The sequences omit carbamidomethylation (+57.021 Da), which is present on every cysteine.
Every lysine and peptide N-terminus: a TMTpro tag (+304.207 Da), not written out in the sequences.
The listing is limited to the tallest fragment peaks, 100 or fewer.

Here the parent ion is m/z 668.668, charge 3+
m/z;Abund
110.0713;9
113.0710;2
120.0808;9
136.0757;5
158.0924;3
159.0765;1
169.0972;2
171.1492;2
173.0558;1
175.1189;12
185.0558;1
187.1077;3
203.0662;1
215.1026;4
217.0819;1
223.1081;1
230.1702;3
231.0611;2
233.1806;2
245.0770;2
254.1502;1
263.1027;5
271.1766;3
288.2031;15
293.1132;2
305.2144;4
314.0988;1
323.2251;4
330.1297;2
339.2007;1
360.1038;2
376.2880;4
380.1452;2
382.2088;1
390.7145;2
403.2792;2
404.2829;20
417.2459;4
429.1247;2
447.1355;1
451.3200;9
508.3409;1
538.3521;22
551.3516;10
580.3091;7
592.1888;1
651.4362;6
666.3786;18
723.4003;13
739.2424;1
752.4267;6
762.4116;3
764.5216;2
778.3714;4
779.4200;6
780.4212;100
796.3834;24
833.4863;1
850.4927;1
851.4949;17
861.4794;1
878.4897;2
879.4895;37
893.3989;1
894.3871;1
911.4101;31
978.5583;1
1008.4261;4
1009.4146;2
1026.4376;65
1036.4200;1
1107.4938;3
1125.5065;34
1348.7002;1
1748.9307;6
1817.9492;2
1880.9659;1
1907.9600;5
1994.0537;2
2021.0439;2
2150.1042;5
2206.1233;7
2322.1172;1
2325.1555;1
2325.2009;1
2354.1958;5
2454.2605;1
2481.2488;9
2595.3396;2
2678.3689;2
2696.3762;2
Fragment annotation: 120.0808: imm F; 136.0757: imm Y; 158.0924: y1-NH3; 173.0558: int. DG; 175.1189: y1; 187.1077: int. VD-CO; 203.0662: int. DD-CO; 215.1026: int. VD; 217.0819: int. ES; 231.0611: int. DD; 245.0770: int. DE; 263.1027: int. FD; 271.1766: y2-NH3; 288.2031: y2; 293.1132: int. YE; 305.2144: whole tag; 330.1297: int. VDD; 360.1038: int. DDE; 376.2880: a1; 380.1452: int. ESY; 404.2829: b1; 417.2459: y3; 447.1355: int. DDES; 551.3516: b2; 580.3091: y4; 666.3786: b3; 723.4003: b4; 752.4267: a5; 762.4116: b5-H2O; 778.3714: y6-H2O; 780.4212: b5; 796.3834: y6; 851.4949: a6; 861.4794: b6-H2O; 879.4895: b6; 893.3989: y7-H2O; 894.3871: y7-NH3; 911.4101: y7; 978.5583: b7; 1008.4261: y8-H2O; 1009.4146: y8-NH3; 1026.4376: y8; 1107.4938: y9-H2O; 1125.5065: y9
Putative IDs:
1. VFDGGVVDDESYEIR [0.99]
PTMs: only the fixed ones
Formula: C82[13C]7H135N19[15N]2O31
Theoretical neutral mass: 2002.9808 Da
Cleavages seen: 13 of 14
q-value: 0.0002
Measured neutral mass: 2002.982 Da
Stretches of unproven order: E10-S11

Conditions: Sample origin: Rattus norvegicus. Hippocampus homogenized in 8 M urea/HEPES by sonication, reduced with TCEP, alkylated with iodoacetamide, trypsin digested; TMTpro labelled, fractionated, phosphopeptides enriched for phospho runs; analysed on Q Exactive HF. The sample was digested using trypsin. Instrument = Q Exactive HF.